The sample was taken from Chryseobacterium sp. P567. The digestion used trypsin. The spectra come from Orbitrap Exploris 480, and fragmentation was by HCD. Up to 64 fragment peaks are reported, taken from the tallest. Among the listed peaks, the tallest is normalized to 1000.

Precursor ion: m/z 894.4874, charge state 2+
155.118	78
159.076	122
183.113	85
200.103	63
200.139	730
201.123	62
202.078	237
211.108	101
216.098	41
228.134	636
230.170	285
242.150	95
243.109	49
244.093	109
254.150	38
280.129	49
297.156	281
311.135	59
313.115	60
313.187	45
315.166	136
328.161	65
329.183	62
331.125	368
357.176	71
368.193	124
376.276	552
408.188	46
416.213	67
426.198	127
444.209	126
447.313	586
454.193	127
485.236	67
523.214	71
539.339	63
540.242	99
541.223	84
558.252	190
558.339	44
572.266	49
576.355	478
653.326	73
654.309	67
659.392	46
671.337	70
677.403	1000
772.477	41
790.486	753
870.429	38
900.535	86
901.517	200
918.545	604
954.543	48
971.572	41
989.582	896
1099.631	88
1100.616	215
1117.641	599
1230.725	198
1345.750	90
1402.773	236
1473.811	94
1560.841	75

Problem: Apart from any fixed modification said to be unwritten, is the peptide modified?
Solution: Yes, this peptide has a TMT 6/10/11-plex tag on K15.

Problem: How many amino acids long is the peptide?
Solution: 15 residues in total.

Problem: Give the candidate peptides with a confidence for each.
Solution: NLSAGDIQAQLTEAK[TMT6plex]
Certainty: high, 99%

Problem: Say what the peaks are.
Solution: 159.08 [SA internal], 183.11 [LS-H2O internal], 200.10 [QA internal], 200.14 [a2+], 201.12 [LS internal], 211.11 [b2-NH3+], 216.10 [SAG internal], 228.13 [b2+], 230.17 [cleaved tag], 242.15 [IQ internal], 244.09 [AGD internal], 297.16 [b3-H2O+], 313.19 [IQA internal], 315.17 [b3+], 328.16 [QAQ internal], 329.18 [LSAG internal], 331.13 [SAGD internal], 357.18 [DIQ internal], 368.19 [b4-H2O+], 376.28 [y1+], 426.20 [b5-NH3+], 447.31 [y2+], 540.24 [b6-H2O+], 541.22 [b6-NH3+], 558.25 [b6+], 558.34 [y3-H2O+], 576.36 [y3+], 653.33 [b7-H2O+], 654.31 [b7-NH3+], 659.39 [y4-H2O+], 671.34 [b7+], 677.40 [y4+], 772.48 [y5-H2O+], 790.49 [y5+], 870.43 [b9+], 900.54 [y6-H2O+], 901.52 [y6-NH3+], 918.55 [y6+], 971.57 [y7-H2O+], 989.58 [y7+], 1099.63 [y8-H2O+], 1100.62 [y8-NH3+], 1117.64 [y8+], 1230.73 [y9+], 1345.75 [y10+], 1402.77 [y11+], 1473.81 [y12+], 1560.84 [y13+]

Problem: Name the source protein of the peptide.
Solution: Large ribosomal subunit protein uL29 (rpmC, A0A1Z3W856, Chryseobacterium indologenes), residues 8 to 22 (other genes whose proteins hold it: 1).

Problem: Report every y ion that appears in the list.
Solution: y1, y2, y3, y4, y5, y6, y7, y8, y9, y10, y11, y12 and y13.

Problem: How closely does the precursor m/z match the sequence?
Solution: Taking 894.4887 as the calculated m/z, the error equals -1.4 ppm.

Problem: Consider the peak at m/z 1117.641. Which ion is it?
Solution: m/z 1117.641 is y8+: the last 8 residues (QAQLTEAK), charge 1+.